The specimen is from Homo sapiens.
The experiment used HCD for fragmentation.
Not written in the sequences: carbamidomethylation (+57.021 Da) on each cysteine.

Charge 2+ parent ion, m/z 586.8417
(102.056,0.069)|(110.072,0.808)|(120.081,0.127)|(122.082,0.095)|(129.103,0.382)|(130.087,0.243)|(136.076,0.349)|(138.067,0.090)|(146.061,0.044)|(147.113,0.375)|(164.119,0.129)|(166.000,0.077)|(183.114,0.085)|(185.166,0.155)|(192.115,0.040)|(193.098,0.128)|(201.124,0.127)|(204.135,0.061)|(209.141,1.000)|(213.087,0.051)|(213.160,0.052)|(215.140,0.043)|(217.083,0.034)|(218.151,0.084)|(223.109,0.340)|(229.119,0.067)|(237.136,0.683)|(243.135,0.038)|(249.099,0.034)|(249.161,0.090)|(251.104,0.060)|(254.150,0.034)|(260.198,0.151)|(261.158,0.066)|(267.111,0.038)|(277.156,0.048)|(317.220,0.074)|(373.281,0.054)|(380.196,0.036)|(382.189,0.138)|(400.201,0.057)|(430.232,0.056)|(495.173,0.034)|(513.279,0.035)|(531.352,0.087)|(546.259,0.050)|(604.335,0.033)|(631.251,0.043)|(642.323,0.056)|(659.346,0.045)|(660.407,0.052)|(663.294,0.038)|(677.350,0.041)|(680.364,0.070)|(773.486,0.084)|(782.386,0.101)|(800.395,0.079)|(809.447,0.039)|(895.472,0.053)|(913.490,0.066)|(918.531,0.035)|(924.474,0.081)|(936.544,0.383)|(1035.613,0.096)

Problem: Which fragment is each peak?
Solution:
147.113 y1
260.198 y2
373.281 y3
531.352 y5
773.486 y7
936.544 y8
1035.613 y9
237.136 b2
400.201 b3
513.279 b4
642.323 b5
800.395 b7
913.490 b8
129.103 y1-H2O
130.087 y1-NH3
918.531 y8-H2O
382.189 b3-H2O
782.386 b7-H2O
895.472 b8-H2O
209.141 a2
215.140 internal TL
243.135 internal LE
249.161 internal YL-CO
277.156 internal YL
102.056 Imm-E
110.072 Imm-H
136.076 Imm-Y

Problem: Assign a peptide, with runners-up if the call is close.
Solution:
1. HVYLEGTLLK, probability 99%

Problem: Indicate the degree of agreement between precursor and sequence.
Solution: Error +7.4 ppm vs. calculated m/z 586.8373.

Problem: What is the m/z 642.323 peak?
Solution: Identity of m/z 642.323: b5 - the first 5 residues (HVYLE), charge 1+.